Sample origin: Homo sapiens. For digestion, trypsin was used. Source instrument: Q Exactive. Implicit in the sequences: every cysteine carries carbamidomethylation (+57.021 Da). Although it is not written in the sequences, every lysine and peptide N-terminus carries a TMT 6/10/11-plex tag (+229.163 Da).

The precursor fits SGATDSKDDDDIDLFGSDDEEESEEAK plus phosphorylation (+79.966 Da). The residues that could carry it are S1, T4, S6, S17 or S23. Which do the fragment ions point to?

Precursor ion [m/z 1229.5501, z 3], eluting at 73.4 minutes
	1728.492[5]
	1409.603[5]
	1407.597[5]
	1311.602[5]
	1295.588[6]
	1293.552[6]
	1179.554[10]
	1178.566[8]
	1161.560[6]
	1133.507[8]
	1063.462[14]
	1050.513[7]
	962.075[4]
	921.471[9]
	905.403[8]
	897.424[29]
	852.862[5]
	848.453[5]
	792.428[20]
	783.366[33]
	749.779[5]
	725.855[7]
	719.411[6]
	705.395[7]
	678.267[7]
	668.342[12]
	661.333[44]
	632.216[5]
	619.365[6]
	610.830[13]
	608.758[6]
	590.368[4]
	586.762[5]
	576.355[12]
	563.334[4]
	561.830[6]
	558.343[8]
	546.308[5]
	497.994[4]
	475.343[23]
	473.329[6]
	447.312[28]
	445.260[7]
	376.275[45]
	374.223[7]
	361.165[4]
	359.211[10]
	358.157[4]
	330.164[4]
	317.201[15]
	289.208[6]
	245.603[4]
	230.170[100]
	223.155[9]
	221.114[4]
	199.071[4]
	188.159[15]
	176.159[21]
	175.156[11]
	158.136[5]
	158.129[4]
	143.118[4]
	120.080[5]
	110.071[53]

Placement on S17 fits y5+ at 792.428, y6+ at 921.471 and y8+ at 1179.554; placement on S23 does not. ion(s): b8++ at 610.830, b11++ at 783.366 and b13++ at 897.424 | fits: S17 | does not fit: S6. A fit to b5+ at 661.333, b11++ at 783.366 and b13++ at 897.424 is obtained with S17 and not with T4. It sits on S17: SGATDSKDDDDIDLFGS(+79.97)DDEEESEEAK.

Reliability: very high
Assigned peaks: [(376.275, "y1+"), (447.312, "y2+"), (576.355, "y3+"), (705.395, "y4+"), (792.428, "y5+"), (921.471, "y6+"), (1050.513, "y7+"), (1179.554, "y8+"), (1409.603, "y10+"), (317.201, "b1+"), (374.223, "b2+"), (445.260, "b3+"), (546.308, "b4+"), (661.333, "b5+"), (610.830, "b8++"), (668.342, "b9++"), (725.855, "b10++"), (783.366, "b11++"), (897.424, "b13++"), (558.343, "y3-H2O+"), (289.208, "a1+"), (120.080, "imm F"), (230.170, "whole tag")]